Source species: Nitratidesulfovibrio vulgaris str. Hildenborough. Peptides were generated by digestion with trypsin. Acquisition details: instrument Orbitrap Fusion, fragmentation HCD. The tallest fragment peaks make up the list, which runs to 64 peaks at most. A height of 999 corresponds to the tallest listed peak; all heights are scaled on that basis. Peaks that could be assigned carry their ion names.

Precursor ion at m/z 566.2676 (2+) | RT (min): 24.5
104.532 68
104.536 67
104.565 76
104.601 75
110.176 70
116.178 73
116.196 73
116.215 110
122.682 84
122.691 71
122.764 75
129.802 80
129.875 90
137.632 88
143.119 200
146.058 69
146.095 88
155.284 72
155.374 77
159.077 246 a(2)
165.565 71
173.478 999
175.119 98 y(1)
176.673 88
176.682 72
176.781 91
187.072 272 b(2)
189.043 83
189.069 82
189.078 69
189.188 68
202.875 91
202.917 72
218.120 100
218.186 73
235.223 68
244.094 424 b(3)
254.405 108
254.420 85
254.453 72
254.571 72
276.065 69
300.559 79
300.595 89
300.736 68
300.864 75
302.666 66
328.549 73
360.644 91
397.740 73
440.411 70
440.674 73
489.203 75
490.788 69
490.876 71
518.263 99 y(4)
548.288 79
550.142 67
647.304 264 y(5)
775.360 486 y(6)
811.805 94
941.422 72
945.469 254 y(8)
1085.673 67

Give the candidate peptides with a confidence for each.
DAGLQEEVDR (prob. 0.99)

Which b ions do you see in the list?
b2 and b3.